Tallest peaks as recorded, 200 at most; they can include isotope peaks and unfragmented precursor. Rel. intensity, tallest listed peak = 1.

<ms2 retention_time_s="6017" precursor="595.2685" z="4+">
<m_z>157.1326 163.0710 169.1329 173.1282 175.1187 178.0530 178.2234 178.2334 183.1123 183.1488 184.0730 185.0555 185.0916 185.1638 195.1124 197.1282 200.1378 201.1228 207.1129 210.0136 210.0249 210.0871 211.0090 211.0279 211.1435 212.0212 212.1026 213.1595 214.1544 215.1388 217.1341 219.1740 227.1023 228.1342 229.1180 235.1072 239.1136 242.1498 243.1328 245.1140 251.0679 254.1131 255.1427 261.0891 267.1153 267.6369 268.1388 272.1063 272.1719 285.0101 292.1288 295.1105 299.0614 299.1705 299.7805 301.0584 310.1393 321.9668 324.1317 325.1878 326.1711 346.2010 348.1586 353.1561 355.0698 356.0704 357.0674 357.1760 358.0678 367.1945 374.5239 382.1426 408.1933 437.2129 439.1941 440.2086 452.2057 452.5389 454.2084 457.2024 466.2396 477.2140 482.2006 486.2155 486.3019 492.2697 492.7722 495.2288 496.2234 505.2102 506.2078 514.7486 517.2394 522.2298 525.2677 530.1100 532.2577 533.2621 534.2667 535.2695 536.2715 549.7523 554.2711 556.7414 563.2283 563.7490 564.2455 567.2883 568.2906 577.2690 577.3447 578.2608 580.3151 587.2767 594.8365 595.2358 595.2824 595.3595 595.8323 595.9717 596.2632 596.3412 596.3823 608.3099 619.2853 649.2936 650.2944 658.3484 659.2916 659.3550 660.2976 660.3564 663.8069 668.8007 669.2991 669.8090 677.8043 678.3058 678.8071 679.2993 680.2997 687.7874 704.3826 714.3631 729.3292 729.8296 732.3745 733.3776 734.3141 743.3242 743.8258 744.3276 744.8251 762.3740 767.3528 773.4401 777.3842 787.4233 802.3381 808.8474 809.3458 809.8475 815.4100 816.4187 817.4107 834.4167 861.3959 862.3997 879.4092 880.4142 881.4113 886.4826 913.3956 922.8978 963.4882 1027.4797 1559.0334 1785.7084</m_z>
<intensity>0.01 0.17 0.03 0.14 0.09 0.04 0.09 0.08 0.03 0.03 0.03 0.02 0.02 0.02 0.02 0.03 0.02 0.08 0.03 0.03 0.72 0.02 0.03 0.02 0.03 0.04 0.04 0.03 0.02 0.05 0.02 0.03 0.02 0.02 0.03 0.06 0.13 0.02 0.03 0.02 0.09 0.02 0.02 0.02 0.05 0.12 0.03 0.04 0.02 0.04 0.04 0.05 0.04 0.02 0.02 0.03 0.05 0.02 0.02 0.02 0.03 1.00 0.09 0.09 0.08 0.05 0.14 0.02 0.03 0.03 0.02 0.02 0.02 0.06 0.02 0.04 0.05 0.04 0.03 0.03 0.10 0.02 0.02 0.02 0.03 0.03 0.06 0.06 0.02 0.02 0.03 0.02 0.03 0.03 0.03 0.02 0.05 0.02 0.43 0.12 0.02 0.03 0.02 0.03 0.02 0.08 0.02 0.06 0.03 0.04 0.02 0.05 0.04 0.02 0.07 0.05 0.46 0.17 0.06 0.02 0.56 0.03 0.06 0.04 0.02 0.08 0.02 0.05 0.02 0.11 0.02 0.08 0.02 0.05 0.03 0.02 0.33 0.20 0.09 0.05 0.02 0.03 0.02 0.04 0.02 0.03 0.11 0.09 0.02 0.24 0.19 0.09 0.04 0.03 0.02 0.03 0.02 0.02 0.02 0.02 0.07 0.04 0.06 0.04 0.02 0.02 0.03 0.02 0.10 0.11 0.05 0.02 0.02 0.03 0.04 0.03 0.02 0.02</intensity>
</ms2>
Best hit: LELDHHEDHVEMMLDPFDR
Est. probability: 99%
Modified residues: none
Elemental formula: C102H152N28O34S2
Error: -0.8 ppm
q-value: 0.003
Observed mass: 2377.045 Da
Specificity: one end was not made by the enzyme
Residues the ladder does not order: L1-E2, L3-H9, V10-E11, F17-D18
Assigned peaks:
175.1187: y1
437.2129: y3
534.2667: y4
267.6369: y4++
649.2936: y5
762.3740: y6
243.1328: b2
563.7490: b9++
677.8043: b11++
452.2057: b11+++
743.3242: b12++
808.8474: b13++
922.8978: b15++
517.2394: y4-NH3
486.2155: b8-H2O++
668.8007: b11-H2O++
734.3141: b12-H2O++
215.1388: a2
326.1711: int(LDP)
268.1388: y4++ isotope
452.5389: b11+++ isotope
535.2695: y4 isotope
536.2715: y4 2nd isotope
564.2455: b9++ isotope
650.2944: y5 isotope
669.2991: b11-H2O++ isotope
678.3058: b11++ isotope
678.8071: b11++ 2nd isotope
743.8258: b12++ isotope
744.3276: b12++ 2nd isotope
744.8251: b12++ 3rd isotope

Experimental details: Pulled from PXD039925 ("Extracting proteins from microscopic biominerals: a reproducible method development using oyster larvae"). This sample is of Magallana hongkongensis origin. Method development for extracting proteins from microscopic biominerals, using the larval shells of the Hong Kong oyster. Shell proteins were extracted and analysed by bottom-up proteomics to establish a reproducible workflow. Proteolysis was carried out with trypsin. Setup: Orbitrap Fusion Lumos, HCD.